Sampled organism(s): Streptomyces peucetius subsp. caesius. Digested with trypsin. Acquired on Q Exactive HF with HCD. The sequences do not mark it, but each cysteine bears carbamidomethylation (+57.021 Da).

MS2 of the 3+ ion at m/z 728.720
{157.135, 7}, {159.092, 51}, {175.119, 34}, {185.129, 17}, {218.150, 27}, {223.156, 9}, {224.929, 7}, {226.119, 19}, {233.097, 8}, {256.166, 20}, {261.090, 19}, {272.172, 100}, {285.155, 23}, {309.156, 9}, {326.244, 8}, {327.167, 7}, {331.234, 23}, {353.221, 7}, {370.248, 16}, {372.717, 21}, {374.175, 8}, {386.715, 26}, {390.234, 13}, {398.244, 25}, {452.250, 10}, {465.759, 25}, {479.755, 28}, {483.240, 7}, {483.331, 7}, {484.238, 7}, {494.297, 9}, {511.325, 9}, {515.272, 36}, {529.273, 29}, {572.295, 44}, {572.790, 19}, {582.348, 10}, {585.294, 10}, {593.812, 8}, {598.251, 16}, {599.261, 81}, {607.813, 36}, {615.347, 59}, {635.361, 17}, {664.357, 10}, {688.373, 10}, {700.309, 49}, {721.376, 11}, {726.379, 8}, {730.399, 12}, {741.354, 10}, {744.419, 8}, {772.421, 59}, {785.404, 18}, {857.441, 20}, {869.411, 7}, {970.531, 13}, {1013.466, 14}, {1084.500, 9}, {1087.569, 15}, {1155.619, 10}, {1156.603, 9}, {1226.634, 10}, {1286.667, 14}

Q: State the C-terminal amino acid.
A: Lysine, i.e. K.

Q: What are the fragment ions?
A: [(218.150, "y2"), (390.234, "y4"), (615.347, "y6"), (857.441, "y8"), (970.531, "y9"), (1155.619, "y11"), (1226.634, "y12"), (635.361, "b5"), (772.421, "b6"), (386.715, "b6++"), (479.755, "b7++"), (515.272, "b8++"), (572.295, "b9++"), (607.813, "b10++"), (664.357, "b11++"), (721.376, "b12++"), (785.404, "b13++"), (726.379, "y7-NH3"), (223.156, "a2"), (309.156, "internal PQT-H2O"), (327.167, "internal PQT"), (159.092, "Imm-W")]

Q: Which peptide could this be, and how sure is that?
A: HIRVEHWANALNQPQTAAK, probability 0.99

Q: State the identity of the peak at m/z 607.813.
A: Ion: b10++. m/z: 607.813. Corresponds to the first 10 residues (HIRVEHWANA), charge 2+.

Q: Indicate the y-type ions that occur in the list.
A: y2, y4, y6, y8, y9, y11 and y12.

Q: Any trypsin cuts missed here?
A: 1 missed, following R3.

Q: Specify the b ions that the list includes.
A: b5, b6, b7, b8, b9, b10, b11, b12 and b13.